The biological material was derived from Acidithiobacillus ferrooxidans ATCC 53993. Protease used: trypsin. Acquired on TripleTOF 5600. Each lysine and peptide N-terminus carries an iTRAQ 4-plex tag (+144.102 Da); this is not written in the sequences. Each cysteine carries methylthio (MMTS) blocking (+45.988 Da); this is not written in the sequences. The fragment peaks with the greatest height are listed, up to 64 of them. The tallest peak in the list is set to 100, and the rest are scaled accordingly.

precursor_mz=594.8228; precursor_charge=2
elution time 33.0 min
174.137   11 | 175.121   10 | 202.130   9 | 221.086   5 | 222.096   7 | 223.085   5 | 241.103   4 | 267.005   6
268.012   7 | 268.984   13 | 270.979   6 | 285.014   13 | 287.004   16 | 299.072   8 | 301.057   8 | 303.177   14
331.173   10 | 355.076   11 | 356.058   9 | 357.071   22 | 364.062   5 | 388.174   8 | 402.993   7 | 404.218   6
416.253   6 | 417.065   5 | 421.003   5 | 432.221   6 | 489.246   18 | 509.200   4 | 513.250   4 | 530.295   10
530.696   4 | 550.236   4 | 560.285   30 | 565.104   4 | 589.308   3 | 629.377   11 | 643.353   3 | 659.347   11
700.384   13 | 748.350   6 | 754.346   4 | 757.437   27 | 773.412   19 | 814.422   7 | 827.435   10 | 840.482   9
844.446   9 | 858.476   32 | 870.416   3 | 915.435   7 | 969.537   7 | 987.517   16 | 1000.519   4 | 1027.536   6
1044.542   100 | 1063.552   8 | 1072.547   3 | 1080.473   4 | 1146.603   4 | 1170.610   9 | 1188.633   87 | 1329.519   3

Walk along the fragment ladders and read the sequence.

Precursor (2+) at m/z 594.8228: neutral mass 1187.631 Da.

Here is the y series, read from the C-terminus and starting from water plus a proton (19.018):
y1 175.121: +156.103 = R
y? 530.295: +355.174 = a stretch that the mass alone does not identify
y? 629.377: +99.082 = V
y? 757.437: +128.060 = a gap that may be Q, or A + G (this step gives no order)
y? 858.476: +101.039 = T
y? 987.517: +129.041 = E
Gap between the last y ion and the whole peptide (MH+): 201.12 = G with the terminal +144.10

b ions, from the N-terminus, starting at a proton (1.007):
b1 202.130: +201.123 = G with the terminal +144.10
b2 331.173: +129.043 = E
b3 432.221: +101.048 = T
b4 489.246: +57.025 = G
b5 560.285: +71.039 = A
b6 659.347: +99.062 = V

Reading, N- to C-terminus: GETGAV[355.174 Da]R (unresolved stretches are given as masses).

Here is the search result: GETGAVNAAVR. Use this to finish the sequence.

355.174 Da is NAAV, whose residues add up to 355.186.
The peptide's calculated mass is 1187.638 Da.

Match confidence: confident, 99%
Explained peaks: y9 = 858.476 | b5 = 560.285 | y8 = 757.437 | b4 = 489.246 | y10 = 987.517 | a2 = 303.177 | y6 = 629.377 | b6 = 659.347 | a1 = 174.137 | b2 = 331.173 | y1 = 175.121 | y5 = 530.295 | b1 = 202.130 | y9-H2O = 840.482 | a3 = 404.218 | b3 = 432.221